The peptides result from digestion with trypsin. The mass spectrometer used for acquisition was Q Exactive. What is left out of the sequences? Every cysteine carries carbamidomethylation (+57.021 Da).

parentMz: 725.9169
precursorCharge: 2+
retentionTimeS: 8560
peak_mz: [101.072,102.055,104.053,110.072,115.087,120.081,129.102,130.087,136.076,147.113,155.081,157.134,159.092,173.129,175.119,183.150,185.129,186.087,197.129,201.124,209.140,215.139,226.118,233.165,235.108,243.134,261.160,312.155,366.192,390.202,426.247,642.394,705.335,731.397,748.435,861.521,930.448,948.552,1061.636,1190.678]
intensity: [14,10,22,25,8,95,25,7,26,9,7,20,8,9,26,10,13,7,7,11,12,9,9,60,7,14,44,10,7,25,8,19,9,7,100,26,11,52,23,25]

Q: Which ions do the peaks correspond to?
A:
- y1+, 175.119
- y6+, 748.435
- y7+, 861.521
- y8+, 948.552
- y9+, 1061.636
- y10+, 1190.678
- b2+, 261.160
- b3+, 390.202
- a2+, 233.165
- int(LS-CO), 173.129
- int(LS), 201.124
- int(LE-CO), 215.139
- int(LE), 243.134
- imm E, 102.055
- imm F, 120.081
- imm Y, 136.076

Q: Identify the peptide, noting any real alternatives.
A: FLELSLPYSIIR 99%

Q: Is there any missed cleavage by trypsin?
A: No.